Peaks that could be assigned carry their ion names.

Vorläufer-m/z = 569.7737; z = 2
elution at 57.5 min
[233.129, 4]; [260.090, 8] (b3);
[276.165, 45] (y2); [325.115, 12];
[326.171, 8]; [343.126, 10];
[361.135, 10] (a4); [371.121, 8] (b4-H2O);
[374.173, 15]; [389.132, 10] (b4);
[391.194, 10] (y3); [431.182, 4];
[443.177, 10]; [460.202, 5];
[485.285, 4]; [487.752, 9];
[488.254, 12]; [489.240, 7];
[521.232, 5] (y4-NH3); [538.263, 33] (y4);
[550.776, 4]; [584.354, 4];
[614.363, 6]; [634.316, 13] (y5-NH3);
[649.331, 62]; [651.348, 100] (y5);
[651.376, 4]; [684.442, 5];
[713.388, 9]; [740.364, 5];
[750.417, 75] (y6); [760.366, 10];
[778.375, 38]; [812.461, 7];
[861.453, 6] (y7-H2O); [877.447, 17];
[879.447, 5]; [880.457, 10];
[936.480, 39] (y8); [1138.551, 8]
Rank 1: SDGEVLFDTR
How sure: 0.99
Lower-ranked matches: nothing close
Modified residues: none | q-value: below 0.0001 | Measured neutral mass: 1137.533 Da | Stretches of unproven order: S1-D2, T9-R10

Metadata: The sample derives from Schizosaccharomyces pombe 927. The study identifies translational activators (Cbp7, Cbp8) and partners controlling Cytb and Cox1 synthesis in fission yeast mitochondria. cMyc-tagged Cbp7, Mrh5 and Ppr4 were immunoprecipitated from mitochondrial extracts, with an untagged wild type as control, and co-purifying proteins were identified by LC-MS/MS. Sample details: material: mitochondria; extract: anti-cMyc immunoprecipitate. Proteolysis: trypsin. The measurements were made on timsTOF Pro.